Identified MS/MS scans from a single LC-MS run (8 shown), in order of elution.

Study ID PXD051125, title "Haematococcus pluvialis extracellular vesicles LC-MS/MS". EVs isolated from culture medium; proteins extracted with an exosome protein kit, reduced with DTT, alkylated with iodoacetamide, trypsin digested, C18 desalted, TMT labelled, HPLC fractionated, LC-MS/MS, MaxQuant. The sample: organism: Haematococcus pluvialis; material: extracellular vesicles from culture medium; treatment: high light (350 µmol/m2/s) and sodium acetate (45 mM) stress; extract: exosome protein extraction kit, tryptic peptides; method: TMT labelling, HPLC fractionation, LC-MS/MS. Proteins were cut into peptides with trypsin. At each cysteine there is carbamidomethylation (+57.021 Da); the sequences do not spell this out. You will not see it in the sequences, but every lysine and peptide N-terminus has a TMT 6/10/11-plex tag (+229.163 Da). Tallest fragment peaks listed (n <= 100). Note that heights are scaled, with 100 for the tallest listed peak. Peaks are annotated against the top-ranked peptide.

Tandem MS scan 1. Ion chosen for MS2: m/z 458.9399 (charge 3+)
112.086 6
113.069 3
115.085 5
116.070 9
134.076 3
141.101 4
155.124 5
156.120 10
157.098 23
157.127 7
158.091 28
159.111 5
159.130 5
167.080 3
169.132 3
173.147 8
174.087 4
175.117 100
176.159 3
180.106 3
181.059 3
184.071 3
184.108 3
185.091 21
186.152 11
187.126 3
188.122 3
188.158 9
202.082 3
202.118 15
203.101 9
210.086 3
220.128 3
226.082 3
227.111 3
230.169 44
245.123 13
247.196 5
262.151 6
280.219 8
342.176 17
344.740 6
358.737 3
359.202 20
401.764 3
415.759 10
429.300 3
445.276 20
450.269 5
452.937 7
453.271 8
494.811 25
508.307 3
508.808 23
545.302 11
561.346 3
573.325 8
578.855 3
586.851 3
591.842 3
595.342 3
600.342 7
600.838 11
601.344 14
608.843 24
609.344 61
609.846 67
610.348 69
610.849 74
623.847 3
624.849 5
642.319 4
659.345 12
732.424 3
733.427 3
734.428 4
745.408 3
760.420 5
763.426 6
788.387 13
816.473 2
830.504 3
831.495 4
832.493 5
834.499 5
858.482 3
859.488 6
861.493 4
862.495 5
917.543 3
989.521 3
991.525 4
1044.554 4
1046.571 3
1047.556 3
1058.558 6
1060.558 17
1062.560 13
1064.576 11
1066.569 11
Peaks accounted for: imm. R-NH3 = 112.09; y1-NH3 = 158.09; y1 = 175.12; y3^2+ = 180.11; tag ion = 230.17; y2-NH3 = 245.12; y2 = 262.15; y3-NH3 = 342.18; b2^2+ = 358.74; y3 = 359.20; b3^2+ = 415.76; b4-H2O^2+ = 450.27; prec-H2O^3+ = 452.94; prec-H2O^3+ M+1 = 453.27; b5^2+ = 508.81; y5 = 545.30; b7-H2O^2+ = 591.84; y6-NH3 = 642.32; y6 = 659.35; y7 = 788.39; b3 = 830.50; b4 = 917.54
Match: KENSVPSR
How sure: 99%
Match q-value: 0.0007

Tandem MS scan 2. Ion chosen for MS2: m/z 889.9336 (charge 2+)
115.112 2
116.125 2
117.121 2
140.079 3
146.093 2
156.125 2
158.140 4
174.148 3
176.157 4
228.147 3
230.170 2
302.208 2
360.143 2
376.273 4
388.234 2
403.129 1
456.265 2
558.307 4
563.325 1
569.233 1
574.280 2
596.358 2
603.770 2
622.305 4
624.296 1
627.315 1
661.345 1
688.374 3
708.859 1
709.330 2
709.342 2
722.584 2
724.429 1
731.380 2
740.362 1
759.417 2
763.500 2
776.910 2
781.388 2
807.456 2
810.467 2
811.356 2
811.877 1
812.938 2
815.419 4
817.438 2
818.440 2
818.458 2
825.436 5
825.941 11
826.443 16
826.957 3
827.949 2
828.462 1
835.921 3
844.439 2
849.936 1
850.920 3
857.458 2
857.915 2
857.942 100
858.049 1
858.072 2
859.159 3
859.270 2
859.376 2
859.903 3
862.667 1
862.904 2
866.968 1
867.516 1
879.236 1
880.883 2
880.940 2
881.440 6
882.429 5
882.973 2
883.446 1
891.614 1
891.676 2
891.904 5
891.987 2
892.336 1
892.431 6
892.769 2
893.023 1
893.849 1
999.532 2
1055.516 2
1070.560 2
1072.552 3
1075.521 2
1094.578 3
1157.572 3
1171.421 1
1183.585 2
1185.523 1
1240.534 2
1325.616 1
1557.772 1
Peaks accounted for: tag ion = 230.17; y1 = 376.27; b2 = 388.23; b4-CH4SO = 558.31; y3 = 596.36; b4 = 622.31; b5 = 709.34; y4 = 724.43; y5-CH4SO = 807.46; prec-CH4SO^2+ = 857.94; prec-H2O^2+ = 880.94; prec-NH3^2+ = 881.44; y7 = 999.53; y8 = 1070.56; y9 = 1157.57; b11 = 1240.53
Match: ASSM[Oxidation]SAAGM[Oxidation]QGYK
How sure: 90%
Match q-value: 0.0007

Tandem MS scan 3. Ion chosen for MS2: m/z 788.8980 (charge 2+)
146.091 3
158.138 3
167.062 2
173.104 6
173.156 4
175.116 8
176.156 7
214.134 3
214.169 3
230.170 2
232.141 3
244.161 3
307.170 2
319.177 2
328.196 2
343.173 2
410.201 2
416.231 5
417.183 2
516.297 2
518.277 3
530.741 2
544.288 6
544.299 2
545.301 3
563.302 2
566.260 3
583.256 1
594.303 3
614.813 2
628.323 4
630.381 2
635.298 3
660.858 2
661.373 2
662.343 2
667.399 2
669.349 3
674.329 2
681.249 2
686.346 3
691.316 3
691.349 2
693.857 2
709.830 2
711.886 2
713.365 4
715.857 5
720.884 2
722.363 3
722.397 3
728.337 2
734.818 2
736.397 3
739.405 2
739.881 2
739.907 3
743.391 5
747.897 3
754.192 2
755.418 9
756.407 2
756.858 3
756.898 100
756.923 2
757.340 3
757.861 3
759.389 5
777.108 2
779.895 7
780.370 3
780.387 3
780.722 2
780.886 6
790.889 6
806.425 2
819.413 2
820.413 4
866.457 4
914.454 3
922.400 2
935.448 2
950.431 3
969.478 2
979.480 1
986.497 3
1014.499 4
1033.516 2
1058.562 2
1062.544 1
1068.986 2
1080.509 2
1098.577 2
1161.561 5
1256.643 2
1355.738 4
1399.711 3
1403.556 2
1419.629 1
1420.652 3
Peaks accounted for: y1 = 175.12; tag ion = 230.17; y6^2+ = 410.20; b2 = 416.23; a3 = 516.30; b3 = 544.29; y4 = 563.30; y5-NH3 = 674.33; y5 = 691.35; prec-CH4SO^2+ = 756.90; prec-H2O^2+ = 779.90; prec-NH3^2+ = 780.39; prec-NH3^2+ M+1 = 780.89; y6 = 819.41; b7 = 1014.50; y8 = 1033.52; y9 = 1161.56
Match: ADQVDQQQLM[Oxidation]R
How sure: 90%
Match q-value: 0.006

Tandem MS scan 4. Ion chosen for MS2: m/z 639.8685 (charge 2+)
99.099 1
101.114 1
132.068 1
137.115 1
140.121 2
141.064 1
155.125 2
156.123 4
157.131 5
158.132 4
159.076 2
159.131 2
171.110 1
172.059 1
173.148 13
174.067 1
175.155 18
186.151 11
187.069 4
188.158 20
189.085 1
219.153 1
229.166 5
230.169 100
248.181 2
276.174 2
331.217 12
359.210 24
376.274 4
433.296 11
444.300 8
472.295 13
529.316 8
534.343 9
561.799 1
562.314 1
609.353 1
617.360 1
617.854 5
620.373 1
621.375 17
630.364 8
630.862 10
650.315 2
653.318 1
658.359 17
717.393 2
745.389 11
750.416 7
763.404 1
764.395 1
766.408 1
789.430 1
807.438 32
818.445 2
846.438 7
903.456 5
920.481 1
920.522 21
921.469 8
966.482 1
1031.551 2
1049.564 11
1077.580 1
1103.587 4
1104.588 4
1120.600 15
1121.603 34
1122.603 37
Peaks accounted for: tag ion = 230.17; a1 = 331.22; b1 = 359.21; y1 = 376.27; y2 = 433.30; a2 = 444.30; b2 = 472.30; b3 = 529.32; y3 = 534.34; y4 = 621.38; a4 = 630.36; prec-H2O^2+ = 630.86; b4 = 658.36; a5 = 717.39; b5 = 745.39; y5 = 750.42; y6-H2O = 789.43; y6 = 807.44; a6 = 818.45; b6 = 846.44; b7 = 903.46; y7 = 920.52
Match: EIGESTGK
How sure: 99%
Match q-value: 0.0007

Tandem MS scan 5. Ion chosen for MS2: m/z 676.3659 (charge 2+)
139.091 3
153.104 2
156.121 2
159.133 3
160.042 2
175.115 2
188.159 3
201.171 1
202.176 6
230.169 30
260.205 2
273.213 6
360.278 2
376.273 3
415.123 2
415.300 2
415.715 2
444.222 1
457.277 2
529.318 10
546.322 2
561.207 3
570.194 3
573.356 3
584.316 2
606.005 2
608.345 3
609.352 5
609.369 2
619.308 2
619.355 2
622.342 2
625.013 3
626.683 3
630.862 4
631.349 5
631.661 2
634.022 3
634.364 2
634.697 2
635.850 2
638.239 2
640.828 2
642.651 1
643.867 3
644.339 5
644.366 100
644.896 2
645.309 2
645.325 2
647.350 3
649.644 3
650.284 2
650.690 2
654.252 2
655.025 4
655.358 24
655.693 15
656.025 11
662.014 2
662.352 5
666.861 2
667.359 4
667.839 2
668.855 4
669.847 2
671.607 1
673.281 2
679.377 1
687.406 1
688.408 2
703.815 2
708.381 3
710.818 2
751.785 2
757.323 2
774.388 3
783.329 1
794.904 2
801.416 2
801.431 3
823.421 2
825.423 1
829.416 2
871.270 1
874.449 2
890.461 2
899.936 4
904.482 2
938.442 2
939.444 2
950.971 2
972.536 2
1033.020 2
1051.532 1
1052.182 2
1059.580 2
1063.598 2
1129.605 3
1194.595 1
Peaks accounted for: tag ion = 230.17; a1 = 273.21; y1 = 376.27; b3 = 529.32; y3-CH4SO = 573.36; b4 = 644.34; prec-CH4SO^2+ = 644.37; prec-H2O^2+ = 667.36; prec-NH3^2+ = 667.84; y4 = 708.38; a6 = 801.43; y5 = 823.42; b6 = 829.42; y6 = 938.44; y6 M+1 = 939.44; y7 = 1051.53
Match: ALDDANM[Oxidation]K
How sure: 90%
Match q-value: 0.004

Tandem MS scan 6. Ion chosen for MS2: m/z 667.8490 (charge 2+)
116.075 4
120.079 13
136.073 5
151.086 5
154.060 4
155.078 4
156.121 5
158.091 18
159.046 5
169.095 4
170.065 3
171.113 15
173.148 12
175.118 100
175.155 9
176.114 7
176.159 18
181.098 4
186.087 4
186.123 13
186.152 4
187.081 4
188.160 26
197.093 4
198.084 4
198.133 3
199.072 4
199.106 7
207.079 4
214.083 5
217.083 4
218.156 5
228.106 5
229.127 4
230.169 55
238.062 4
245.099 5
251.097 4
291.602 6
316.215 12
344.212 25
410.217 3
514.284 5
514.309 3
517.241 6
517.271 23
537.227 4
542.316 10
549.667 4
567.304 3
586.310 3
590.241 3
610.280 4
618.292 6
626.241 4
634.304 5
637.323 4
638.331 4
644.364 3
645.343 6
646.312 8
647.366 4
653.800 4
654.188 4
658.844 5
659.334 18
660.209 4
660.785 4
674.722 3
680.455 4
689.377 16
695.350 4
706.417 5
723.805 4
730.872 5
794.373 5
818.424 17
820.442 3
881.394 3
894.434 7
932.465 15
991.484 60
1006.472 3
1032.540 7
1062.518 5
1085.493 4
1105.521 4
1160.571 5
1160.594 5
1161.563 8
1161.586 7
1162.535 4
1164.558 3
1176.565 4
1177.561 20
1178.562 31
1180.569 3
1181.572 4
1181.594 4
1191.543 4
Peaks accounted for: imm. F = 120.08; y1-NH3 = 158.09; internal-PT-CO = 171.11; y1 = 175.12; internal-PT-H2O = 181.10; internal-PT = 199.11; tag ion = 230.17; a1 = 316.22; b1 = 344.21; a3 = 514.31; y4 = 517.27; b3 = 542.32; y5 = 646.31; prec-H2O^2+ = 658.84; prec-NH3^2+ = 659.33; b4 = 689.38; b5 = 818.42; y7 = 894.43; b6 = 932.47; y8 = 991.48; b8 = 1160.57
Match: NPTFENVER
How sure: 98%
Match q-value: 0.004

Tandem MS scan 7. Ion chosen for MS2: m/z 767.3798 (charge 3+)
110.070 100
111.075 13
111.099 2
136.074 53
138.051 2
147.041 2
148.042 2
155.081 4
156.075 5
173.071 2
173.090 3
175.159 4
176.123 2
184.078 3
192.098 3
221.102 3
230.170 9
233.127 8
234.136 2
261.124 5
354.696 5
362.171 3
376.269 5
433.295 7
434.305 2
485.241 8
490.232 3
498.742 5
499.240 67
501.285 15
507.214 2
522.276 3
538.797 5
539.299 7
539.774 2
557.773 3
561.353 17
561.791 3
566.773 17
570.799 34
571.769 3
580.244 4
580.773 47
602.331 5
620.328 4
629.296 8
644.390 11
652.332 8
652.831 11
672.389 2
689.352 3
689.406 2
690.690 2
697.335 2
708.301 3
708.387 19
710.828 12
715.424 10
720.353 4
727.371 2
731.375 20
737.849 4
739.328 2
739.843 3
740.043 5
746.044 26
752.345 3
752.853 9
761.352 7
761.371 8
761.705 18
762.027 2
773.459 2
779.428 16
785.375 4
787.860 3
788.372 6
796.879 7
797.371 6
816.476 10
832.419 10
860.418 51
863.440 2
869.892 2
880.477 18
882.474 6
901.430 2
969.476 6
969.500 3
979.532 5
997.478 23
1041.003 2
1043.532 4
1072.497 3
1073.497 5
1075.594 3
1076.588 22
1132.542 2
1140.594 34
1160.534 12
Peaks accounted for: imm. H = 110.07; imm. H M+1 = 111.08; imm. Y = 136.07; internal-TA-H2O = 155.08; internal-TA = 173.09; tag ion = 230.17; internal-YP-CO = 233.13; internal-YP = 261.12; y4^2+ = 354.70; internal-PYT = 362.17; y1 = 376.27; y2 = 433.30; b7-H2O^2+ = 490.23; b7^2+ = 499.24; b3 = 501.29; y7^2+ = 522.28; y8-CH4SO^2+ = 538.80; y3 = 561.35; y8-H2O^2+ = 561.79; y8^2+ = 570.80; b8-H2O^2+ = 571.77; internal-PYTAM[Oxidation] = 580.24; b8^2+ = 580.77; b4 = 602.33; y9-CH4SO^2+ = 620.33; b9^2+ = 629.30; y4-CH4SO = 644.39; y9^2+ = 652.33; y9^2+ M+1 = 652.83; internal-PYTAM[Oxidation]Q = 708.30; y4 = 708.39; b10^2+ = 710.83; y5-CH4SO = 715.42; b5 = 731.38; prec-CH4SO^3+ = 746.04; b11-H2O^2+ = 752.35; b11^2+ = 761.35; prec-H2O^3+ = 761.37; prec-NH3^3+ = 761.71; y5 = 779.43; y11^2+ = 785.38; b12-H2O^2+ = 787.86; b12^2+ = 796.88; y6-CH4SO = 816.48; a6 = 832.42; b6 = 860.42; y6-NH3 = 863.44; y6 = 880.48; a7 = 969.48; y7-CH4SO = 979.53; b7 = 997.48; y7 = 1043.53; y8-CH4SO = 1076.59; a8 = 1132.54; y8 = 1140.59; b8 = 1160.53
Match: GVDTEEHYPYTAM[Oxidation]QGK
How sure: 99%
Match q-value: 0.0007

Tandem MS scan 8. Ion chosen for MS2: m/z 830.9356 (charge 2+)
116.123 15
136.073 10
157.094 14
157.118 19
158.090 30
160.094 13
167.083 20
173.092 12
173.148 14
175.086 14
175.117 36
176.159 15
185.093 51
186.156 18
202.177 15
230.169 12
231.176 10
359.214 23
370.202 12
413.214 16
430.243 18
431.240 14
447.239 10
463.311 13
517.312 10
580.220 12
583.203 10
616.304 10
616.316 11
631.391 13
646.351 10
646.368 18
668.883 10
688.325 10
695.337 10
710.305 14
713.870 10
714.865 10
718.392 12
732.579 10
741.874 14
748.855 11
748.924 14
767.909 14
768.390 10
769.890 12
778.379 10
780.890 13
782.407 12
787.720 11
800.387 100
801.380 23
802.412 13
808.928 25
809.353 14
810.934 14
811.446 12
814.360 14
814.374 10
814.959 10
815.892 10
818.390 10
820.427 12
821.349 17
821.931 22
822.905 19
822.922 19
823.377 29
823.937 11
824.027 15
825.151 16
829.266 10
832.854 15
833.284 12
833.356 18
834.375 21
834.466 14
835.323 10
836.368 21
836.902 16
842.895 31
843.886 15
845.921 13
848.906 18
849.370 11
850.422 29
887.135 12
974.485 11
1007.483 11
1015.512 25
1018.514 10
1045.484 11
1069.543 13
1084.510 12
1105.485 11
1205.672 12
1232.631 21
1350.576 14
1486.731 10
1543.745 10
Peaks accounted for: y1-NH3 = 158.09; y1 = 175.12; tag ion = 230.17; b1 = 359.21; y4-NH3 = 413.21; y4 = 430.24; a3 = 517.31; y6 = 616.30; b4 = 646.37; y8-NH3 = 814.37; prec-H2O^2+ = 821.93; y10 = 1015.51; b13 = 1486.73
Match: ESVTALQSGEPSAR
How sure: 90%
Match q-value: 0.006